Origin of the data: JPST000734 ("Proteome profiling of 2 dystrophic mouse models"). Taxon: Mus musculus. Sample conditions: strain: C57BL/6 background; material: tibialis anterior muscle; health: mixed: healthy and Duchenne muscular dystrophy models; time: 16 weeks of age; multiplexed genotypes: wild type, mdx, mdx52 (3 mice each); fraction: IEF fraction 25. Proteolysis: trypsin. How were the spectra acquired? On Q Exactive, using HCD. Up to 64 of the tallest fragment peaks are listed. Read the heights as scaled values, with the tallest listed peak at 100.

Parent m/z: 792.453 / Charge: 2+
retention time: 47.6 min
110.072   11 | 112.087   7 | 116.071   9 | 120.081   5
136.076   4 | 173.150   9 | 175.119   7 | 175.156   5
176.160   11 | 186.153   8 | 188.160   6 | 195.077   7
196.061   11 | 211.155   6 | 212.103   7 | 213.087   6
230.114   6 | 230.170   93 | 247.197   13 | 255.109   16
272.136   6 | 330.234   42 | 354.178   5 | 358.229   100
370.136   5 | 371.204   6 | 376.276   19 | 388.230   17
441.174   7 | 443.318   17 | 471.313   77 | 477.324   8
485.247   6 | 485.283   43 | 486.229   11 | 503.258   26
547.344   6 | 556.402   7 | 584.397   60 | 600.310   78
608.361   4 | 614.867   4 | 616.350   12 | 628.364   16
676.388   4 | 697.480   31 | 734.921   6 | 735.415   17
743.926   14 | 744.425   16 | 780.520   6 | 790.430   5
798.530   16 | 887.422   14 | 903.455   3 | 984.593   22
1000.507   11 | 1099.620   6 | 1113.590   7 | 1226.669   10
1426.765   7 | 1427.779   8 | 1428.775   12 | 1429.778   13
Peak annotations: 116.071: y1, 230.114: y2, 485.283: y4, 600.310: y5, 887.422: y8, 1000.507: y9, 1113.590: y10, 1226.669: y11, 358.229: b1, 471.313: b2, 584.397: b3, 697.480: b4, 798.530: b5, 984.593: b7, 1099.620: b8, 628.364: b9^2, 734.921: b11^2, 212.103: y2-18, 213.087: y2-17, 780.520: b5-18, 330.234: a1, 443.318: a2, 556.402: a3, 272.136: int(DR), 371.204: int(DRV), 485.247: int(DRVN), 486.229: int(DDRV), 112.087: imm. R-17, 230.170: cleaved tag
Sequence: [TMT6plex]-QLLLTADDRVNP
Confidence: almost certain, 99%
Other candidates: none found
Molecular formula: C66[13C]4H119N18[15N]O22; Bonds covered: 10 of 11; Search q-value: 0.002; Termini: one end was not made by the enzyme